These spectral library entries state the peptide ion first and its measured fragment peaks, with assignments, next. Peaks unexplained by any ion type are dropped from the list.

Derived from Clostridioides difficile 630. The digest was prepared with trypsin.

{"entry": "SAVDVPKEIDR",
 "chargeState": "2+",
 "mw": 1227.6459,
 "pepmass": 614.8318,
 "mz": [355.161,373.171,403.229,428.748,454.229,486.262,532.273,535.796,583.308,660.367,739.409,757.420,856.489,971.516,1054.538,1228.653],
 "intensity": [0.01,0.02,0.01,0.01,0.01,0.01,0.01,0.03,0.03,0.03,0.04,1.00,0.20,0.23,0.12,0.61],
 "annotation": ["b(4)-H2O","b(4)","y(3)","y(7)^2+","b(5)-H2O","y(8)^2+","y(4)","y(9)^2+","internal PKEID","y(5)","y(6)-H2O","y(6)","y(7)","y(8)","b(10)","p"]}
Assignment confidence: almost certain

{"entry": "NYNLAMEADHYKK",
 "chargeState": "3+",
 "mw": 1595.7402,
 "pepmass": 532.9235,
 "mz": [375.131,502.237,505.243,511.248,527.245,537.758,546.763,557.320,559.255,575.333,594.302,690.361,761.398,872.432,1003.473,1021.481,1074.511,1092.516,1205.606,1301.637,1319.648,1464.703,1482.712],
 "intensity": [0.01,0.03,0.02,0.03,0.01,0.06,0.09,0.02,0.02,0.19,0.04,0.06,0.17,0.15,0.17,0.26,0.21,0.22,0.16,0.43,1.00,0.06,0.26],
 "annotation": ["b(3)-NH3","y(8)-H2O^2+","b(4)","y(8)^2+","p-NH3^3+","y(9)-H2O^2+","y(9)^2+","y(4)-H2O","b(5)-NH3","y(4)","y(10)-H2O^2+","y(5)","y(6)","y(7)-H2O","y(8)-H2O","y(8)","y(9)-H2O","y(9)","y(10)","y(11)-H2O","y(11)","y(12)-H2O","y(12)"]}
Assignment confidence: almost certain

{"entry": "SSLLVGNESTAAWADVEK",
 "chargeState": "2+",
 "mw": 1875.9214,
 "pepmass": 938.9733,
 "mz": [270.143,288.154,373.150,373.245,375.224,383.229,400.195,401.240,415.182,472.219,490.251,543.281,561.288,747.367,818.404,889.442,1077.517],
 "intensity": [0.04,0.03,0.06,0.02,0.14,0.02,0.04,0.05,0.04,0.07,0.22,0.02,0.38,1.00,0.85,0.33,0.79],
 "annotation": ["b(3)-H2O","b(3)","internal WAD","a(4)","y(3)","b(4)-H2O","internal AAWA","b(4)","internal ADVE","internal WADV","y(4)","y(5)-H2O","y(5)","y(6)","y(7)","y(8)","y(10)"]}
Assignment confidence: almost certain

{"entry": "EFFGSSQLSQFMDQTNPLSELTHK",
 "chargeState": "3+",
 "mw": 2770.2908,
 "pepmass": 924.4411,
 "mz": [550.231,696.368,714.380,878.406,906.506,1020.549,1038.560,1093.537,1094.028,1121.605,1139.605,1240.556,1250.637,1267.661,1364.677,1382.689,1495.715,1513.731,1660.797,1770.853,1771.840,1788.861,1857.886,1875.897,1970.966,1988.979,2100.017,2117.036,2204.072,2273.084,2291.101,2330.105,2348.125,2478.164,2495.193],
 "intensity": [0.01,0.01,0.05,0.09,0.06,0.03,0.13,0.02,0.03,0.02,0.11,0.04,0.02,0.33,0.05,0.23,0.04,0.04,0.05,0.02,0.09,0.01,0.04,0.51,0.06,0.43,0.28,0.04,0.49,0.05,0.29,0.16,0.86,0.15,1.00],
 "annotation": ["b(5)-H2O","y(6)-H2O","y(6)","b(8)-H2O","y(8)-H2O","y(9)-H2O","y(9)","y(19)-H2O^2+","y(19)-NH3^2+","y(10)-H2O","y(10)","b(11)-H2O","y(11)-NH3","y(11)","y(12)-H2O","y(12)","y(13)-H2O","y(13)","y(14)","y(15)-H2O","y(15)-NH3","y(15)","y(16)-H2O","y(16)","y(17)-H2O","y(17)","y(18)-NH3","y(18)","y(19)","y(20)-H2O","y(20)","y(21)-H2O","y(21)","y(22)-NH3","y(22)"]}
Assignment confidence: almost certain

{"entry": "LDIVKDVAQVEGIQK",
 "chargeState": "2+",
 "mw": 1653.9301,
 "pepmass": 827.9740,
 "mz": [328.186,342.203,413.276,428.250,441.272,445.277,456.281,556.310,569.365,574.319,607.841,666.383,673.388,783.463,784.418,872.483,971.553,1086.579,1654.937],
 "intensity": [0.01,0.05,0.04,0.01,0.05,0.19,0.02,0.06,0.02,0.13,0.08,0.11,0.17,0.15,0.13,0.71,0.34,1.00,0.48],
 "annotation": ["internal DIV","b(3)","a(4)","y(4)-NH3","b(4)","y(4)","internal DIVK","y(5)-H2O","b(5)","y(5)","y(11)^2+","b(6)-H2O","y(6)","b(7)","y(7)-NH3","y(8)","y(9)","y(10)","p"]}
Assignment confidence: almost certain